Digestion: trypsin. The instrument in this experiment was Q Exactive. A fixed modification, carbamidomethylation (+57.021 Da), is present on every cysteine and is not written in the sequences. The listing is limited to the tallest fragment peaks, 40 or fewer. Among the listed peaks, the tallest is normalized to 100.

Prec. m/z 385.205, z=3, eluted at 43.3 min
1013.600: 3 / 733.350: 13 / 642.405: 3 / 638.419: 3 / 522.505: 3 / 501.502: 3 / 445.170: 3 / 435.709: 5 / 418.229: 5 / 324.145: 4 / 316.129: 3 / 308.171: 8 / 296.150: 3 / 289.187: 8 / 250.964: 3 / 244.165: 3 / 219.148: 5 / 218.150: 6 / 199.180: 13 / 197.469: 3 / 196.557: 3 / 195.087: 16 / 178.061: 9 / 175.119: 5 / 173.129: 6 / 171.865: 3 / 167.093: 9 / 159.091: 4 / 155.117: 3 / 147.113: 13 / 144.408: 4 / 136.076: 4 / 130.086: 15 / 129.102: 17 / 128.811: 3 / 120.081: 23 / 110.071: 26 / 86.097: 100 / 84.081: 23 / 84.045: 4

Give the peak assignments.
147.113 [y1 +K]; 218.150 [y2 +A]; 289.187 [y3 +A]; 418.229 [y4 +E]; 733.350 [y6 +WE]; 435.709 [y7²⁺ +H]; 129.102 [y1-H2O]; 130.086 [y1-NH3]; 199.180 [a2]; 167.093 [int. GH-CO]; 195.087 [int. GH]; 296.150 [int. HW-CO]; 308.171 [int. LGH]; 316.129 [int. WE]; 324.145 [int. HW]; 445.170 [int. WEE]; 84.045 [imm. E-H2O]; 84.081 [imm. K-NH3]; 86.097 [imm. L/I]; 110.071 [imm. H]; 159.091 [imm. W]

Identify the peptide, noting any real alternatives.
LLGHWEEAAK
Match confidence: confident, 99%
Could also be: n/a

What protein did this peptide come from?
ST13 Hsp70 interacting protein (st13, A0A671VZD4), residues 200 to 209.

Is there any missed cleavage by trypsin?
Count: 0.

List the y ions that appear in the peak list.
y1, y2, y3, y4, y6 and y7.